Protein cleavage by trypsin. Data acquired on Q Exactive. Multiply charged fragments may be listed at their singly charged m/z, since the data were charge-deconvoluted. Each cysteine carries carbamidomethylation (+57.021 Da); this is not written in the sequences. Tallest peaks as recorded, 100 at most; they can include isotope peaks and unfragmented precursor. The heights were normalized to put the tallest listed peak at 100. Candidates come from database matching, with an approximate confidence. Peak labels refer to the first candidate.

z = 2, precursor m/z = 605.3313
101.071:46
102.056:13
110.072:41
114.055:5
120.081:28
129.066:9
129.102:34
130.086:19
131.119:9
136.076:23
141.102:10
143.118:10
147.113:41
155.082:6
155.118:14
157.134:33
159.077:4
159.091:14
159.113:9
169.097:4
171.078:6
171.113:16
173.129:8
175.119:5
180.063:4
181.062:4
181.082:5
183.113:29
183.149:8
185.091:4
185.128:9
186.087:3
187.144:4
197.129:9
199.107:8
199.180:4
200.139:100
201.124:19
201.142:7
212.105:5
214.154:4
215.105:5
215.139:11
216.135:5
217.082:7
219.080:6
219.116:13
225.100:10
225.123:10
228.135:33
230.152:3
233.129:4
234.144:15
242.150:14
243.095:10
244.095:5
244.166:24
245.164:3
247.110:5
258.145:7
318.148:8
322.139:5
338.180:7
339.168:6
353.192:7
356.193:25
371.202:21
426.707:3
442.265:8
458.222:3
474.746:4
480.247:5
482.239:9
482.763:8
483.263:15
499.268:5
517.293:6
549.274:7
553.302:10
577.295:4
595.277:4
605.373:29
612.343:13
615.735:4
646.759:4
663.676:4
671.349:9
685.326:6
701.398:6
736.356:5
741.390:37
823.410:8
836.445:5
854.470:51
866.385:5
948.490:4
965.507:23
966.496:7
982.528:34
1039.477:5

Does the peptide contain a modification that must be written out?
No, there is none to report.

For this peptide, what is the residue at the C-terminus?
K, lysine.

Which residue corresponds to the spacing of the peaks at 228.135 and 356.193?
The gap comes to 128.058. The residue that fits is glutamine (Q), residue mass 128.059.

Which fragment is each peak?
- y1 +K, 147.113
- y2 +S, 234.144
- y3 +H, 371.202
- y4 +Q, 499.268
- y5 +L, 612.343
- y6 +E, 741.390
- y7 +L, 854.470
- y8 +Q, 982.528
- b2 +NL, 228.135
- b3 +Q, 356.193
- y1-H2O, 129.102
- y1-NH3, 130.086
- y2-H2O, 216.135
- y3-H2O, 353.192
- y4-NH3, 482.239
- y8-NH3, 965.507
- y8-H2O 2+, 482.763
- y8-NH3 2+, 483.263
- b3-H2O, 338.180
- b3-NH3, 339.168
- b8-NH3 2+, 480.247
- a2, 200.139
- int LQ-CO, 214.154
- int HS, 225.100
- int LQ, 242.150
- imm. Q, 101.071
- imm. E, 102.056
- imm. H, 110.072
- a2 isotope, 201.142

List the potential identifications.
NLQLELQHSK, very high

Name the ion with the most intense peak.
That's a2 at m/z 200.139, in other words the first 2 residues (NL), charge 1+, minus CO.

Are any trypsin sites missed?
Zero.

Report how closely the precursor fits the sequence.
Expected m/z 605.3329; deviation -2.7 ppm.